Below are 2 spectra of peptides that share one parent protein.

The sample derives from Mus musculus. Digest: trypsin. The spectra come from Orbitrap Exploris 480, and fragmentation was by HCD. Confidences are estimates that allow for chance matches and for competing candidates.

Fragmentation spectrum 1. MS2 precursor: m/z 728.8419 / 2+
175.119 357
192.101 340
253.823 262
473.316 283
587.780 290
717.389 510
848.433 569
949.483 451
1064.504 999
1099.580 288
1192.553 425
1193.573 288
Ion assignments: 175.119 y1 | 473.316 y4 | 717.389 y6 | 848.433 y7 | 949.483 y8 | 1064.504 y9 | 1192.553 y10 | 587.780 y10-H2O²⁺
Suggested sequence: YTQDTMEDAVKR (99%)

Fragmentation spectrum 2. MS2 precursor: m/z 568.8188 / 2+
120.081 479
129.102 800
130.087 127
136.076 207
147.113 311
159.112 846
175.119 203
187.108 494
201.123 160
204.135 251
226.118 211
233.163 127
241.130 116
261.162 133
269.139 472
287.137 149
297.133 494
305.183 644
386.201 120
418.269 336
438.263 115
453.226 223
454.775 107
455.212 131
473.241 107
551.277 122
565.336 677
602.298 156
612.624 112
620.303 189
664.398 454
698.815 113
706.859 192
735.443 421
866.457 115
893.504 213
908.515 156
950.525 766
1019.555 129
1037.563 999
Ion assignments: 147.113 y1 | 204.135 y2 | 305.183 y3 | 418.269 y4 | 565.336 y5 | 664.398 y6 | 735.443 y7 | 893.504 y9 | 950.525 y10 | 1037.563 y11 | 187.108 b2 | 473.241 b6 | 129.102 y1-H2O | 130.087 y1-NH3 | 1019.555 y11-H2O | 226.118 b3-H2O | 159.112 a2 | 233.163 int FI-CO | 261.162 int FI | 287.137 int GGTA | 120.081 imm. F
Suggested sequence: VSGGTAVFITGK (99%)

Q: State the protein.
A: von Willebrand factor A domain-containing protein 5A (Vwa5a, Q99KC8).

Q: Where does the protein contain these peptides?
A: YTQDTMEDAVKR (345-356), VSGGTAVFITGK (436-447).

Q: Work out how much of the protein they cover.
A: Coverage 3% (24/793 residues).